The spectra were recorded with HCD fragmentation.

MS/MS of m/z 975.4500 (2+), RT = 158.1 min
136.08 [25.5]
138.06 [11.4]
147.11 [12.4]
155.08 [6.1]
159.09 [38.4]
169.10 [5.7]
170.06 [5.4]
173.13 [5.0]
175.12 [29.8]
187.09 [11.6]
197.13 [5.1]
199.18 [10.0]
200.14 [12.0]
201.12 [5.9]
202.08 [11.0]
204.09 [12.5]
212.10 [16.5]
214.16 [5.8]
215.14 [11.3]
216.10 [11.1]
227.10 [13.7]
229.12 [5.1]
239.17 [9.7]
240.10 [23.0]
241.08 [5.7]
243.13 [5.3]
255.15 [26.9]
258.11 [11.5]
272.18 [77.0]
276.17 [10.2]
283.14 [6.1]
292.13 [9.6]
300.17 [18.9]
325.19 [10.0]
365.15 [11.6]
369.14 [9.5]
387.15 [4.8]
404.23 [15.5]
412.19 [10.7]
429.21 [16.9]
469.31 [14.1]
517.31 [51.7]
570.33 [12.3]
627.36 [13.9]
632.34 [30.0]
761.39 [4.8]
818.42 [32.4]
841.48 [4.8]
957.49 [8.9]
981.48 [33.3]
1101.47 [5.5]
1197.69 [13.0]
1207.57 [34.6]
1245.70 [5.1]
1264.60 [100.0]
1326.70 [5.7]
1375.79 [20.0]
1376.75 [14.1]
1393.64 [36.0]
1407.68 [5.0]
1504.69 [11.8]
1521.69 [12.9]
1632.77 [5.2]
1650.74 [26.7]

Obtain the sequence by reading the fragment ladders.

The precursor ion (m/z 975.4500, charge 2+) has a neutral mass of 1948.885 Da.

With water plus a proton (19.018) as the starting point, the y ladder from the C-terminus reads:
y1 175.12: +156.10 = R
y2 276.17: +101.05 = T
y3 404.23: +128.06 = Q
y4 517.31: +113.08 = L/I
y5 632.34: +115.03 = D
y6 818.42: +186.08 = W
y7 981.48: +163.06 = Y
y9 1207.57: +226.09 = maybe E + P; order not shown
y10 1264.60: +57.03 = G
y11 1393.64: +129.04 = E
y12 1521.69: +128.05 = Q
y13 1650.74: +129.05 = E
The last y ion falls 299.15 short of MH+, which corresponds to maybe L/I + W; order not shown

For the b series, read from the N-terminus and start from a proton (1.007):
b2 300.17: +299.16 = maybe L/I + W; order not shown
b3 429.21: +129.04 = E

Together the steps give <299.16>EQEG<226.09>YWDLQTR, with each open stretch written as its mass. L = Leu or Ile.

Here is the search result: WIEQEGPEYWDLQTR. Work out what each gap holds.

- WI: calculated 299.163, observed 299.16
- PE: calculated 226.095, observed 226.09
Its calculated mass is 1948.896 Da, and the precursor gives 1948.885.

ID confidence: probable
Annotation: 136.08 is Y immonium, 155.08 is GP internal, 159.09 is W immonium, 175.12 is y1, 201.12 is DL-CO internal, 215.14 is IE-CO internal, 227.10 is PE internal, 229.12 is DL internal, 240.10 is EQ-H2O internal, 243.13 is IE internal, 258.11 is EQ internal, 272.18 is a2, 276.17 is y2, 300.17 is b2, 369.14 is EQE-H2O internal, 387.15 is EQE internal, 404.23 is y3, 429.21 is b3, 517.31 is y4, 632.34 is y5, 818.42 is y6, 981.48 is y7, 1207.57 is y9, 1264.60 is y10, 1393.64 is y11, 1521.69 is y12, 1650.74 is y13